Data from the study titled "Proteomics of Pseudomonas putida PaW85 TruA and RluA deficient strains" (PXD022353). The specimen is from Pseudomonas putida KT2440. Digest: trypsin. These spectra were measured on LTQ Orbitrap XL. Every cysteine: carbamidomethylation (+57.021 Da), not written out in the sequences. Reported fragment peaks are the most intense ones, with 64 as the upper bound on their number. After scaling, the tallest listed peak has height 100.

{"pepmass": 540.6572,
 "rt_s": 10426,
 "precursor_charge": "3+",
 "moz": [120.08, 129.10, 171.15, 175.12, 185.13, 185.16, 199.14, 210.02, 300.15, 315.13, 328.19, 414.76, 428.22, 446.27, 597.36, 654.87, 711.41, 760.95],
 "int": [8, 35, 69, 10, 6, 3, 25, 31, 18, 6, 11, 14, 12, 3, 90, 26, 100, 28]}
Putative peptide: VVLDLRHELVSLAR - fairly high, 90%
PTMs: none | Molecular formula: C72H126N22O20 | Mass error: -1.3 ppm | Share of listed intensity explained: 75% | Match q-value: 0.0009 | From protein: DNA helicase RecQ (recQ, Q88EE9) | Residues: 611-624 | Neutral mass: 1618.950 Da | Residues the ladder does not order: L5-V10, S11-A13
Fragment ions:
171.15: a2
175.12: y1
185.13: int. LA
199.14: b2
328.19: int. VLD
446.27: y4
597.36: y10(2+)
654.87: y11(2+)
711.41: y12(2+)
760.95: y13(2+)